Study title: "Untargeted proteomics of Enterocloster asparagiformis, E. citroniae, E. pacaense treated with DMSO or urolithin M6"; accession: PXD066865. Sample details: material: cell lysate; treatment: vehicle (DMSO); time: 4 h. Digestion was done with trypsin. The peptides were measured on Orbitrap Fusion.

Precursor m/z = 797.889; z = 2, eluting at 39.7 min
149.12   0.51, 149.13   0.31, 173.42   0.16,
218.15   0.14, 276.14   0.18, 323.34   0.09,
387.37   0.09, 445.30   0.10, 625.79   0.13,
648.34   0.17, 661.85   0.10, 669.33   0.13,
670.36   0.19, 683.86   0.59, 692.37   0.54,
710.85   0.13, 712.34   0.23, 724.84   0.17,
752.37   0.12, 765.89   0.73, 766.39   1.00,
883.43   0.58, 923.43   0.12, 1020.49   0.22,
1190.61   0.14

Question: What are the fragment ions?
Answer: 218.15 y2, 883.43 y7, 1020.49 y8, 276.14 b2, 712.34 b6, 923.43 b8, 648.34 b6-CH4SO, 765.89 prec-CH4SO^2, 766.39 prec-CH4SO^2 iso1

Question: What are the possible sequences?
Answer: M(ox)KEGIHPNYYQAK (confidence 99%)

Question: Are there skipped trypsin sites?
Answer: 1 found, after K2.